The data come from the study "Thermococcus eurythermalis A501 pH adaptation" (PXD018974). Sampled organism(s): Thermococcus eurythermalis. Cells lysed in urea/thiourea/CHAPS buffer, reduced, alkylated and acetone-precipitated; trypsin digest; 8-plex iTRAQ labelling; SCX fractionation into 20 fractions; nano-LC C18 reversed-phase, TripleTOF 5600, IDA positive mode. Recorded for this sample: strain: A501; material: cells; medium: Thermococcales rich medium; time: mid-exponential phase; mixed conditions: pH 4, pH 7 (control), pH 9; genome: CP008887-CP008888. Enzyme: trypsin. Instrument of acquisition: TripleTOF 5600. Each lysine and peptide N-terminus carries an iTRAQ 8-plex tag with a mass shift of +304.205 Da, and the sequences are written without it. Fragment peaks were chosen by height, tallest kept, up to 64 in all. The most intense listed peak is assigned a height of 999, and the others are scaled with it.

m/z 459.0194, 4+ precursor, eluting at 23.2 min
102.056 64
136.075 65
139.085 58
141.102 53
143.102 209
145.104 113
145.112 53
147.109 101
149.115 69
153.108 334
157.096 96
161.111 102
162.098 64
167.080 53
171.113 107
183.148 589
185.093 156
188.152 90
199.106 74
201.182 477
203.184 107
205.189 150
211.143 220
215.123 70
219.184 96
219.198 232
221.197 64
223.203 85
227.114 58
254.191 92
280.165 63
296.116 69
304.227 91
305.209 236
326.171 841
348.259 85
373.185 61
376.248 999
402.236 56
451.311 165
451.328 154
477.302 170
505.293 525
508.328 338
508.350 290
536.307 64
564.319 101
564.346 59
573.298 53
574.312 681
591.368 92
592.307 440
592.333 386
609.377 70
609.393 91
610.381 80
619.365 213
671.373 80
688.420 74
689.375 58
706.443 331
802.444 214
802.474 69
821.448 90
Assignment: AESPLPLDPTGK (confidence 99%)
PTMs: only the fixed ones
Formula: C68[13C]14H137N19[15N]2O25
Calculated mass: 1832.0505 Da
Intensity explained: 60%
Cleavages seen: 10 of 11
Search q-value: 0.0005
Protein match: Aspartate--tRNA(Asp) ligase (aspC, A0A097QUB1)
Protein positions: 101-112
Measured neutral mass: 1832.048 Da
Order taken from the database: P6-L7
Ions assigned: 451.311 [y1] | 508.350 [y2] | 609.393 [y3] | 305.209 [y3++] | 706.443 [y4] | 821.448 [y5] | 376.248 [b1] | 505.293 [b2] | 592.333 [b3] | 689.375 [b4] | 802.474 [b5] | 591.368 [y3-H2O] | 688.420 [y4-H2O] | 402.236 [y5-H2O++] | 564.346 [y8-NH3++] | 574.312 [b3-H2O] | 671.373 [b4-H2O] | 348.259 [a1] | 477.302 [a2] | 564.319 [a3] | 157.096 [internal SP-CO] | 167.080 [internal SP-H2O] | 171.113 [internal PT-CO] | 183.148 [internal PL-CO] | 185.093 [internal SP] | 199.106 [internal PT] | 211.143 [internal PL] | 326.171 [internal PLD] | 536.307 [internal PLPLD] | 102.056 [Imm-E]